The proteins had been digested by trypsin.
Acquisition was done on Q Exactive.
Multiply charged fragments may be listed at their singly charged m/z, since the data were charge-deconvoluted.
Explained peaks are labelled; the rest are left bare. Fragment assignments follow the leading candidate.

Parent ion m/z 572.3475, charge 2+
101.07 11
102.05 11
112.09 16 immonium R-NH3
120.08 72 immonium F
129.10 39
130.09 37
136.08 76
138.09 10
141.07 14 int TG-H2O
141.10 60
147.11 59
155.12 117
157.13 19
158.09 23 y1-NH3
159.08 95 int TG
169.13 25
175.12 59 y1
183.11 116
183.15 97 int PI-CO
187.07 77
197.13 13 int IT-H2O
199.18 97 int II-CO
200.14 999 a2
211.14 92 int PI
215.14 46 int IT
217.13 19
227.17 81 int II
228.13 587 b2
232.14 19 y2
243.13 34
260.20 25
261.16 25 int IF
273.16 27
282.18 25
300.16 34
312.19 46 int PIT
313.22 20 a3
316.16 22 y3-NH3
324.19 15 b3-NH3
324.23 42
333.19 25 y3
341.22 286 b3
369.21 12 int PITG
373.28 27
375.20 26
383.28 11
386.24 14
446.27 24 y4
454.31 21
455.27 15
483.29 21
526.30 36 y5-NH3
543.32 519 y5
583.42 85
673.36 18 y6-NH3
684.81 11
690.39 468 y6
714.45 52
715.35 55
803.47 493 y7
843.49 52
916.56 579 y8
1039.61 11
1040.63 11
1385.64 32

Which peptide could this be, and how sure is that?
NIIIFPITGR - firm

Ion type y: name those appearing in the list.
y1, y2, y3, y4, y5, y6, y7 and y8.